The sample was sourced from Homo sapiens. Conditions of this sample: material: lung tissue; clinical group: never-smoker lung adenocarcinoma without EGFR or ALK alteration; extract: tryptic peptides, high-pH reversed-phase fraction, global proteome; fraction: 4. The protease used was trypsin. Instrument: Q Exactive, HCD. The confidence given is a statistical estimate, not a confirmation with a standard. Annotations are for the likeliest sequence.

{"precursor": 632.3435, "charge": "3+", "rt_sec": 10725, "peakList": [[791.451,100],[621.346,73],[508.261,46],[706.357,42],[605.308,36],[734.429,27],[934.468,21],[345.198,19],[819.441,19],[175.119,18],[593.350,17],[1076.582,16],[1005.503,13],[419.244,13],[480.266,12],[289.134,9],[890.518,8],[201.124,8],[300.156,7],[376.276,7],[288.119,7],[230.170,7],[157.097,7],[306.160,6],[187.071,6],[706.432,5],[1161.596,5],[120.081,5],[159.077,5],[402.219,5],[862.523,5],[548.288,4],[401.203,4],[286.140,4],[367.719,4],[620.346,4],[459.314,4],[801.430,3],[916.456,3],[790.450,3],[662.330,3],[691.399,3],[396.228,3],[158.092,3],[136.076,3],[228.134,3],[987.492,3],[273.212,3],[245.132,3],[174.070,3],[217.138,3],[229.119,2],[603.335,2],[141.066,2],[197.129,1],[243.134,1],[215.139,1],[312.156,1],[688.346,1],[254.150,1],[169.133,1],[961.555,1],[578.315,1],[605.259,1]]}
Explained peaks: 175.119 -> y1, 306.160 -> y2, 419.244 -> y3, 548.288 -> y4, 605.308 -> y5, 706.357 -> y6, 819.441 -> y7, 934.468 -> y8, 1005.503 -> y9, 1161.596 -> y11, 345.198 -> b1, 508.261 -> b2, 621.346 -> b3, 734.429 -> b4, 791.451 -> b5, 890.518 -> b6, 961.555 -> b7, 1076.582 -> b8, 158.092 -> y1-NH3, 289.134 -> y2-NH3, 402.219 -> y3-NH3, 688.346 -> y6-H2O, 801.430 -> y7-H2O, 916.456 -> y8-H2O, 987.492 -> y9-H2O, 603.335 -> b3-H2O, 480.266 -> a2, 593.350 -> a3, 706.432 -> a4, 862.523 -> a6, 141.066 -> int TG-H2O, 157.097 -> int GV, 159.077 -> int TG, 187.071 -> int AD, 197.129 -> int LT-H2O, 201.124 -> int DL-CO, 215.139 -> int LT, 217.138 -> int LM-CO, 228.134 -> int GVA, 229.119 -> int DL, 243.134 -> int EL, 245.132 -> int LM, 286.140 -> int VAD, 288.119 -> int TGE, 300.156 -> int ADL, 401.203 -> int ADLT, 136.076 -> imm(Y), 230.170 -> intact tag
Match: [TMT6plex]-DYLLGVADLTGELMR
Match confidence: 99%
Modified residues: a TMT 6/10/11-plex tag on the N-terminus
Calculated monoisotopic mass: 1894.0073 Da
Error: +0.7 ppm
Share of listed intensity explained: 93%
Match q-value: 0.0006
From protein: Translin-associated protein X (TSNAX, Q99598)
Position in protein: 186-200
Protein's organism: Homo sapiens
Precursor neutral mass: 1894.009 Da
Order taken from the database: none